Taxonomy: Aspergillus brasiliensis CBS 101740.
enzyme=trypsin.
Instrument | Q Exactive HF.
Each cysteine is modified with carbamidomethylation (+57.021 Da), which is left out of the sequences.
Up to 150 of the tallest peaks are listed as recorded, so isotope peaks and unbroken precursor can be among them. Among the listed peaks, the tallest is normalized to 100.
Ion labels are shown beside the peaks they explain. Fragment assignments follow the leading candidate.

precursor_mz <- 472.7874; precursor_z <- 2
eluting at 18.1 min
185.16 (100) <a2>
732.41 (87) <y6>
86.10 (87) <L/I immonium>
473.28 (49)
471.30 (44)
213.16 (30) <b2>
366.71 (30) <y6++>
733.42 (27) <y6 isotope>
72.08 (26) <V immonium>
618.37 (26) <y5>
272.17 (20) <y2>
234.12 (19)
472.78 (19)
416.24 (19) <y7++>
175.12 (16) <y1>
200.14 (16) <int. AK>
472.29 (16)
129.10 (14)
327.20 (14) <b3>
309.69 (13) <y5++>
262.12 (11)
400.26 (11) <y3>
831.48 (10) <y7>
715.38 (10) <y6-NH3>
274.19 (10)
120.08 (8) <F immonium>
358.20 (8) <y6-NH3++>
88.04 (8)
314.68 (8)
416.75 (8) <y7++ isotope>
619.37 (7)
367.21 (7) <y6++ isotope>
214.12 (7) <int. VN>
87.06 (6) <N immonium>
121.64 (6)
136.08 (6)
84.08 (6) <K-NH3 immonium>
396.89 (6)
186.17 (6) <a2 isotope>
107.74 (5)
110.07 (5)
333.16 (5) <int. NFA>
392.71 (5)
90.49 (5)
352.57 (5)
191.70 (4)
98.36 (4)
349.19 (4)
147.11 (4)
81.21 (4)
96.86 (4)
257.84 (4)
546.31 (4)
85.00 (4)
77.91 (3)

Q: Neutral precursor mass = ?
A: Using (m/z − 1.00728) × 2, the mass is 943.560 Da.

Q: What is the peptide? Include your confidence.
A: {"LVNFAKPR": 0.99}